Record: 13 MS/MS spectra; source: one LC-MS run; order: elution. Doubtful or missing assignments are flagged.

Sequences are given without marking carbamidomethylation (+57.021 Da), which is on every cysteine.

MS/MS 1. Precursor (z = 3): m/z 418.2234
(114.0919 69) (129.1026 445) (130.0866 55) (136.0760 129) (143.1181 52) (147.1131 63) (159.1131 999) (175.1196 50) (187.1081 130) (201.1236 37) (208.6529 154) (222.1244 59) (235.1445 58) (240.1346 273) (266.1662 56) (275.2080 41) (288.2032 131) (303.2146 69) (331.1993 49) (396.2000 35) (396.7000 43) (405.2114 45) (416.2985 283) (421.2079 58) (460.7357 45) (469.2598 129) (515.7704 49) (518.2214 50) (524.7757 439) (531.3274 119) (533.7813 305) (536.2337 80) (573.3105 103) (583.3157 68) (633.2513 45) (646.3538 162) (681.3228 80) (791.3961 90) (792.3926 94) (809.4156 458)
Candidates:
1. SVEKYDDIRK [confident]
Elemental formula: C54H89N15O19
Theoretical neutral mass: 1251.6459 Da
Bonds covered: 9 of 9
Stretches of unproven order: none
Fragment assignments: [(159.1131, "a2"), (809.4156, "y6"), (129.1026, "y1-H2O"), (524.7757, "y8-H2O²⁺"), (533.7813, "y8²⁺"), (416.2985, "y3"), (646.3538, "y5"), (208.6529, "y3²⁺"), (187.1081, "b2"), (136.0760, "immonium Y"), (469.2598, "y7²⁺"), (531.3274, "y4"), (792.3926, "y6-NH3"), (536.2337, "int EKYD"), (303.2146, "y2"), (583.3157, "y9²⁺"), (147.1131, "y1"), (421.2079, "int EKY"), (266.1662, "y4²⁺"), (130.0866, "y1-NH3"), (405.2114, "y6²⁺"), (396.7000, "y6-NH3²⁺")]

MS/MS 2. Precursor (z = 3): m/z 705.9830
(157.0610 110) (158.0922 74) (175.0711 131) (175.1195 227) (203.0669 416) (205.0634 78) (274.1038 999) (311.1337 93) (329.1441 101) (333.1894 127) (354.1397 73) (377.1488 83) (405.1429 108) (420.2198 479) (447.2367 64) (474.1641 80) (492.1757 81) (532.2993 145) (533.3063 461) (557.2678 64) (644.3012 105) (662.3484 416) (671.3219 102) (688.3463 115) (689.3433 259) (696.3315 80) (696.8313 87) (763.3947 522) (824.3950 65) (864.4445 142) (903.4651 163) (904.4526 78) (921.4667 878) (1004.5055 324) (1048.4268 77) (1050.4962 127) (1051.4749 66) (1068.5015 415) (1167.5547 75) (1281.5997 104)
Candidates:
1. SDAMSSQQNVM[+15.9949]GTTEISSAR [confident]
Elemental formula: C81H138N26O36S2
Theoretical neutral mass: 2114.9208 Da
Bonds covered: 14 of 19
Stretches of unproven order: S1-D2, S6-Q8, N9-V10, S18-A19
Fragment assignments: [(274.1038, "b3"), (921.4667, "y9"), (763.3947, "y7"), (420.2198, "y4"), (533.3063, "y5"), (662.3484, "y6"), (203.0669, "b2"), (1068.5015, "y10"), (1004.5055, "y10-CH4SO"), (175.1195, "y1"), (903.4651, "y9-H2O"), (864.4445, "y8"), (175.0711, "a2"), (333.1894, "y3"), (1050.4962, "y10-H2O"), (405.1429, "b4"), (1281.5997, "y12"), (696.8313, "y13-NH3²⁺"), (377.1488, "a4"), (492.1757, "b5"), (696.3315, "y13-H2O²⁺"), (474.1641, "b5-H2O"), (205.0634, "int M[+15.9949]G"), (1048.4268, "b10"), (158.0922, "y1-NH3"), (1051.4749, "y10-NH3")]

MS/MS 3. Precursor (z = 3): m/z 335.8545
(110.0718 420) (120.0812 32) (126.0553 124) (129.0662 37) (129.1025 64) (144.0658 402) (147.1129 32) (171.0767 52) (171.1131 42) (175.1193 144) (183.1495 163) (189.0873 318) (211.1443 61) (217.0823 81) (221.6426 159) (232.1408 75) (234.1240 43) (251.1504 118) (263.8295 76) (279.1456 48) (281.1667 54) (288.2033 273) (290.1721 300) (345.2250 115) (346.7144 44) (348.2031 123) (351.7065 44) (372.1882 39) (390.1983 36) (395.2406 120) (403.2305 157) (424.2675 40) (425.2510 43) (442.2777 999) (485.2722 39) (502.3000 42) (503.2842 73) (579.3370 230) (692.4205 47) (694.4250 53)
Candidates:
1. DTPLHPLGR [confident]
Elemental formula: C44H72N14O13
Theoretical neutral mass: 1004.5403 Da
Bonds covered: 7 of 8
Stretches of unproven order: D1-T2
Fragment assignments: [(442.2777, "y4"), (110.0718, "immonium H"), (189.0873, "a2"), (290.1721, "y5²⁺"), (579.3370, "y5"), (183.1495, "int PL-CO"), (221.6426, "y4²⁺"), (175.1193, "y1"), (348.2031, "int PLH"), (395.2406, "y7²⁺"), (251.1504, "int LH"), (345.2250, "y3"), (217.0823, "b2"), (263.8295, "y7³⁺"), (232.1408, "y2"), (211.1443, "int PL"), (692.4205, "y6"), (346.7144, "y6²⁺"), (425.2510, "y4-NH3"), (171.1131, "int LG"), (424.2675, "y4-H2O")]

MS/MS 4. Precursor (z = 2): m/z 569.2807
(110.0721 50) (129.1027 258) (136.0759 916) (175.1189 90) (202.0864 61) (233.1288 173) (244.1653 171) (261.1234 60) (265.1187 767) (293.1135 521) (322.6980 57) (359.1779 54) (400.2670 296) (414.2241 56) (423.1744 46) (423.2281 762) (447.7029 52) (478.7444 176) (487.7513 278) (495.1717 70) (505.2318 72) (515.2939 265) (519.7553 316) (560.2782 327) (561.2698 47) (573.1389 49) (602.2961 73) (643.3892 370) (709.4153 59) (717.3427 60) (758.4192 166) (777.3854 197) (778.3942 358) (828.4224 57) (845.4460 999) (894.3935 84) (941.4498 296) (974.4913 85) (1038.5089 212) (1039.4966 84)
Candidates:
1. YESDKDRPK [confident]
Elemental formula: C48H76N14O18
Theoretical neutral mass: 1136.5462 Da
Bonds covered: 7 of 8
Stretches of unproven order: P8-K9
Fragment assignments: [(845.4460, "y7"), (136.0759, "immonium Y"), (265.1187, "a2"), (423.2281, "y7²⁺"), (293.1135, "b2"), (643.3892, "y5"), (560.2782, "p-H2O²⁺"), (400.2670, "y3"), (487.7513, "y8²⁺"), (515.2939, "y4"), (129.1027, "y1-H2O"), (478.7444, "y8-H2O²⁺"), (244.1653, "y2"), (758.4192, "y6"), (974.4913, "y8"), (894.3935, "b7"), (495.1717, "b4"), (828.4224, "y7-NH3"), (414.2241, "y7-H2O²⁺"), (447.7029, "b7²⁺")]

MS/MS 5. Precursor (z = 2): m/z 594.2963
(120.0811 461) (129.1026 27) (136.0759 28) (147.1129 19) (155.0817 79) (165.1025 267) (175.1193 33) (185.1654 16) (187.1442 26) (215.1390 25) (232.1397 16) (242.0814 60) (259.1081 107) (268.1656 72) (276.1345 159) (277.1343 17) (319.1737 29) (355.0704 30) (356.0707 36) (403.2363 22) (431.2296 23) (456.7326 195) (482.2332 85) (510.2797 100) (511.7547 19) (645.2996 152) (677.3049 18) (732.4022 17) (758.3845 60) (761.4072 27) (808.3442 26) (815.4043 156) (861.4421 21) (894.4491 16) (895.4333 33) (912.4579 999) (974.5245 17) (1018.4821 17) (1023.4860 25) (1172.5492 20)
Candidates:
1. FQPGLYYSGR [confident]
Elemental formula: C56H78N14O15
Theoretical neutral mass: 1186.5771 Da
Bonds covered: 8 of 9
Stretches of unproven order: F1-Q2
Fragment assignments: [(912.4579, "y8"), (120.0811, "immonium F"), (456.7326, "y8²⁺"), (276.1345, "b2"), (815.4043, "y7"), (645.2996, "y5"), (259.1081, "b2-NH3"), (482.2332, "y4"), (155.0817, "int PG"), (268.1656, "int PGL"), (758.3845, "y6"), (895.4333, "y8-NH3"), (175.1193, "y1"), (319.1737, "y3"), (136.0759, "immonium Y"), (1023.4860, "y9-NH3"), (431.2296, "int PGLY"), (511.7547, "y9-H2O²⁺"), (894.4491, "y8-H2O"), (232.1397, "y2")]

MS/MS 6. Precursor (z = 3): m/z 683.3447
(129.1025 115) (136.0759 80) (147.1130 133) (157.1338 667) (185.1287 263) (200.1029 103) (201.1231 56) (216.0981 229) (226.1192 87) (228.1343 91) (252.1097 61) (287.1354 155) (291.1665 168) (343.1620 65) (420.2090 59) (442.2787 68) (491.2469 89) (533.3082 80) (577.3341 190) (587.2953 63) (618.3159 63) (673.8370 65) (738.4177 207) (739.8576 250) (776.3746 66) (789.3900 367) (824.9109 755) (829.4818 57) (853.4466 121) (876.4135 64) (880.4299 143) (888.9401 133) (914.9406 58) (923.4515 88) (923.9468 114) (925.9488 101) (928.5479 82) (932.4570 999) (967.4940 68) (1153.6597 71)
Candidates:
1. AISQAVDQALRGM[+15.9949]SDLPPY [fairly confident]
Elemental formula: C88H142N24O30S
Theoretical neutral mass: 2047.0044 Da
Bonds covered: 6 of 18
Stretches of unproven order: A1-I2, D7-Q8, A9-Y19
Fragment assignments: [(932.4570, "y17²⁺"), (824.9109, "y15²⁺"), (157.1338, "a2"), (789.3900, "y14²⁺"), (185.1287, "b2"), (739.8576, "y13²⁺"), (216.0981, "int SQ"), (287.1354, "int SQA"), (880.4299, "y16-NH3²⁺"), (888.9401, "y16²⁺"), (923.9468, "y17-NH3²⁺"), (200.1029, "int QA"), (923.4515, "y17-H2O²⁺"), (136.0759, "immonium Y"), (343.1620, "int VDQ"), (618.3159, "y11²⁺"), (201.1231, "int IS")]

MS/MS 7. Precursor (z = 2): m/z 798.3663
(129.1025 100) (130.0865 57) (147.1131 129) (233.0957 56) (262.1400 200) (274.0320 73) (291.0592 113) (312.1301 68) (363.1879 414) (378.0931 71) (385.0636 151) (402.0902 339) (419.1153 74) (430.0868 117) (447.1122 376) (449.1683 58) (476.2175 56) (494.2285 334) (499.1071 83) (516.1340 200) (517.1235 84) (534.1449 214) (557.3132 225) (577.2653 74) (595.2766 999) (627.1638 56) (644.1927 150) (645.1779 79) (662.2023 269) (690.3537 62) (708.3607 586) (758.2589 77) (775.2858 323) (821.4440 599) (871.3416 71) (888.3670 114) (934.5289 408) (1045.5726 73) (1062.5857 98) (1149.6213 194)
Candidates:
1. [+43.0058]-NQ[+0.9840]CSQLLITMTDK [tentative]
2. [+43.0058]-N[+0.9840]QCSQLLITMTDK [tentative]
Fragment assignments (first sequence): [(595.2766, "y5"), (821.4440, "y7"), (708.3607, "y6"), (363.1879, "y3"), (934.5289, "y8"), (494.2285, "y4"), (262.1400, "y2"), (1149.6213, "y10"), (147.1131, "y1"), (129.1025, "y1-H2O"), (1062.5857, "y9"), (577.2653, "y5-H2O"), (690.3537, "y6-H2O"), (449.1683, "int TMTD"), (130.0865, "y1-NH3"), (476.2175, "y4-H2O"), (233.0957, "int TM")]

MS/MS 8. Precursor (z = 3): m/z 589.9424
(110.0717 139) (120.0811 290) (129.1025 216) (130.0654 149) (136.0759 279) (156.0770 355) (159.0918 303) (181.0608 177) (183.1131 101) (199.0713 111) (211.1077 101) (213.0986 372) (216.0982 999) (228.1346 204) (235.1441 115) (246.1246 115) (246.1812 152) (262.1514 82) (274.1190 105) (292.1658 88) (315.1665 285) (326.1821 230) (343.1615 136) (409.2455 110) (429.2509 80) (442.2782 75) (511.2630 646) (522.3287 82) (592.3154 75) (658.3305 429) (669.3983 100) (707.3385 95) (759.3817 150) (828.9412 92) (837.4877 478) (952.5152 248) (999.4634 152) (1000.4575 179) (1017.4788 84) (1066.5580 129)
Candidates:
1. SQVYSWGSNTFGQLGH [confident]
Elemental formula: C79H110N22O25
Theoretical neutral mass: 1766.8012 Da
Bonds covered: 9 of 15
Stretches of unproven order: S1-Q2, Y4-W6, G7-N9, G12-Q13
Fragment assignments: [(216.0982, "b2"), (511.2630, "y5"), (658.3305, "y6"), (213.0986, "y2"), (156.0770, "y1"), (159.0918, "immonium W"), (120.0811, "immonium F"), (315.1665, "b3"), (136.0759, "immonium Y"), (326.1821, "y3"), (228.1346, "int QV"), (1000.4575, "y10-NH3"), (999.4634, "y10-H2O"), (759.3817, "y7"), (110.0717, "immonium H"), (246.1246, "int SW-CO"), (199.0713, "b2-NH3"), (274.1190, "int SW"), (1017.4788, "y10")]

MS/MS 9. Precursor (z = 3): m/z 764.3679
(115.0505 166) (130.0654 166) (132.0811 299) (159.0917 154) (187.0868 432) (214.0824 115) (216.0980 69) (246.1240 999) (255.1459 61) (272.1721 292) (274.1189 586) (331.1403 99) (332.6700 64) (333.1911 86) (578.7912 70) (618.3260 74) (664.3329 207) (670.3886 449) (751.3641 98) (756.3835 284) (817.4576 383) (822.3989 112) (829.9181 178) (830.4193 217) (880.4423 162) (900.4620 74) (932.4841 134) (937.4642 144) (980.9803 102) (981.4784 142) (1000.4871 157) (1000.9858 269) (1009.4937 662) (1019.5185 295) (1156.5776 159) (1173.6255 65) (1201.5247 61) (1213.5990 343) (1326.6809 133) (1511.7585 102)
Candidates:
1. SWGSNTFGQLGHSDFPTTVPR [confident]
Elemental formula: C102H147N29O32
Theoretical neutral mass: 2290.0767 Da
Bonds covered: 14 of 20
Stretches of unproven order: S1-W2, G8-Q9, P16-V19, P20-R21
Fragment assignments: [(246.1240, "a2"), (1009.4937, "y19²⁺"), (274.1189, "b2"), (670.3886, "y6"), (817.4576, "y7"), (1213.5990, "y11"), (1019.5185, "y9"), (272.1721, "y2"), (756.3835, "y14²⁺"), (1000.9858, "y19-NH3²⁺"), (830.4193, "y15²⁺ 13C"), (829.9181, "y15²⁺"), (880.4423, "y16²⁺"), (1156.5776, "y10"), (1000.4871, "y19-H2O²⁺"), (159.0917, "immonium W"), (937.4642, "y17²⁺"), (981.4784, "y18²⁺ 13C"), (932.4841, "y8"), (1326.6809, "y12"), (980.9803, "y18²⁺"), (1511.7585, "y14"), (331.1403, "b3"), (578.7912, "y10²⁺"), (216.0980, "int NT"), (255.1459, "y2-NH3")]

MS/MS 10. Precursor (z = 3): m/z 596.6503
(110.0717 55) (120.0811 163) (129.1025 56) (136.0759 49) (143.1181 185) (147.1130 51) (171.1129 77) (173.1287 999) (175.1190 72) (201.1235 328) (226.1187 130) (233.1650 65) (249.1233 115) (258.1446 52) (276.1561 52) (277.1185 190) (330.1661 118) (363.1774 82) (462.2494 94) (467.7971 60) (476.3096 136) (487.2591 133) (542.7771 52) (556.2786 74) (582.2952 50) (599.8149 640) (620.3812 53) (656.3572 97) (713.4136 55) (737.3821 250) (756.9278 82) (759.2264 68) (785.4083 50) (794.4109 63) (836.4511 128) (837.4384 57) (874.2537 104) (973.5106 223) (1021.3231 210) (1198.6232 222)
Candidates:
1. SLEFIPQHVGAFSVEK [confident]
Elemental formula: C83H126N20O24
Theoretical neutral mass: 1786.9254 Da
Bonds covered: 9 of 15
Stretches of unproven order: S1-L2, P6-Q7, G10-V14
Fragment assignments: [(173.1287, "a2"), (599.8149, "y11²⁺"), (201.1235, "b2"), (737.3821, "y7"), (973.5106, "y9"), (1198.6232, "y11"), (277.1185, "int EF"), (120.0811, "immonium F"), (487.2591, "y9²⁺"), (226.1187, "int PQ"), (836.4511, "y8"), (330.1661, "b3"), (249.1233, "int EF-CO"), (656.3572, "y12²⁺"), (462.2494, "int PQHV"), (363.1774, "int PQH"), (794.4109, "y14²⁺"), (129.1025, "y1-H2O"), (110.0717, "immonium H"), (258.1446, "y2-H2O"), (276.1561, "y2"), (542.7771, "y10-NH3²⁺"), (147.1130, "y1"), (785.4083, "y14-H2O²⁺")]

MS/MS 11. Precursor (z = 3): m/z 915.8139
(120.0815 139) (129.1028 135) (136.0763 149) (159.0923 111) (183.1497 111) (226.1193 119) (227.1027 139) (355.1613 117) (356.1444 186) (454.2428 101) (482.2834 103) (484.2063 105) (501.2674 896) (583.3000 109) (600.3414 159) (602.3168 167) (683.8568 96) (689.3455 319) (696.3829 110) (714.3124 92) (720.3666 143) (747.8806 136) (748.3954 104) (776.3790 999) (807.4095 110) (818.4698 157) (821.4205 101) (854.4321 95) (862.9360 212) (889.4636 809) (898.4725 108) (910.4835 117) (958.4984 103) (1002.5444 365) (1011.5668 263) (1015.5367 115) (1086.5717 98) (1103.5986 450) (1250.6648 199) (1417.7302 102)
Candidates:
1. AGGVNGLKITTPEEQFTLISSTPQEK [fairly confident]
Elemental formula: C120H197N31O42
Theoretical neutral mass: 2744.4232 Da
Bonds covered: 8 of 25
Stretches of unproven order: A1-Q15, P23-K26
Fragment assignments: [(776.3790, "y7"), (501.2674, "y4"), (889.4636, "y8"), (1103.5986, "y10"), (1002.5444, "y9"), (689.3455, "y6"), (1250.6648, "y11"), (356.1444, "int PEE"), (602.3168, "y5"), (120.0815, "immonium F"), (227.1027, "int PE"), (129.1028, "y1-H2O"), (226.1193, "int PQ"), (355.1613, "int PQE"), (484.2063, "int PEEQ"), (748.3954, "b15²⁺"), (1086.5717, "y10-NH3")]

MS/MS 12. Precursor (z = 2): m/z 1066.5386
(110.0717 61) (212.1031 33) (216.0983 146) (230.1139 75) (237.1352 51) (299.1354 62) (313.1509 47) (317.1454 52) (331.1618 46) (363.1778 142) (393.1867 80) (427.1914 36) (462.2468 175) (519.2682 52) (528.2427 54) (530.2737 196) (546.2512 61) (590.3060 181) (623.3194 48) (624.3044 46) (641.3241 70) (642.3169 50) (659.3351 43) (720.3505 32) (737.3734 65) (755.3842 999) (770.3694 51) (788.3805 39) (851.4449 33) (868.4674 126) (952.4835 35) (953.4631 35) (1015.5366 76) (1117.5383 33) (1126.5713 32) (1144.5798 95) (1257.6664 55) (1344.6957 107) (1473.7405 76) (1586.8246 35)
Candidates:
1. SQTQTLESLEFIPQHVGAF [confident]
Elemental formula: C96H146N24O31
Theoretical neutral mass: 2131.0586 Da
Bonds covered: 11 of 18
Stretches of unproven order: S1-Q2, Q4-T5, P13-Q14, H15-F19
Fragment assignments: [(755.3842, "y7"), (530.2737, "y5"), (590.3060, "int PQHVGA"), (462.2468, "int PQHV"), (216.0983, "b2"), (363.1778, "int PQH"), (868.4674, "y8"), (1344.6957, "y12"), (1144.5798, "y10"), (1473.7405, "y13"), (1015.5366, "y9"), (230.1139, "int QT"), (641.3241, "b6-H2O"), (737.3734, "y13²⁺"), (299.1354, "b3-H2O"), (546.2512, "b5"), (110.0717, "immonium H"), (1257.6664, "y11"), (528.2427, "b5-H2O"), (519.2682, "int PQHVG"), (317.1454, "b3"), (770.3694, "b7-H2O"), (237.1352, "int HV"), (313.1509, "int TQT-H2O"), (331.1618, "int TQT"), (659.3351, "b6"), (788.3805, "b7"), (427.1914, "b4-H2O"), (1586.8246, "y14"), (212.1031, "int QT-H2O"), (851.4449, "y8-NH3"), (1117.5383, "b10"), (1126.5713, "y10-H2O")]

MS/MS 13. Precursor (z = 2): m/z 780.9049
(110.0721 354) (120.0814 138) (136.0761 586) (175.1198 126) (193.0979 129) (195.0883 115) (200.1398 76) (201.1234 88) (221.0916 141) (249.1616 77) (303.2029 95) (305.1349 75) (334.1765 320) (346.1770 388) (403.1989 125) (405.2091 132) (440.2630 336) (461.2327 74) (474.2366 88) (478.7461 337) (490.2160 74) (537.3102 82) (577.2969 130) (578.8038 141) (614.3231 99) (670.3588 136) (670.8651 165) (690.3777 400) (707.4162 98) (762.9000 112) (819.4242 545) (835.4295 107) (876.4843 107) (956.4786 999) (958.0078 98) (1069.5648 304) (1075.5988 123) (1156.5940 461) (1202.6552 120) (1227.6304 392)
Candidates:
1. GYIASLHELATTER [confident]
Elemental formula: C68H109N19O23
Theoretical neutral mass: 1559.7944 Da
Bonds covered: 10 of 13
Stretches of unproven order: G1-Y2, A10-T11, T12-E13
Fragment assignments: [(956.4786, "y8"), (136.0761, "immonium Y"), (819.4242, "y7"), (1156.5940, "b11"), (690.3777, "y6"), (1227.6304, "y11"), (110.0721, "immonium H"), (478.7461, "y8²⁺"), (334.1765, "b3"), (1069.5648, "y9"), (670.8651, "y12²⁺"), (578.8038, "b11²⁺"), (221.0916, "b2"), (405.2091, "b4"), (577.2969, "y5"), (193.0979, "a2"), (175.1198, "y1"), (614.3231, "y11²⁺"), (201.1234, "int SL"), (474.2366, "b5-H2O")]

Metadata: Organism: Homo sapiens. For these spectra the fragmentation method was HCD.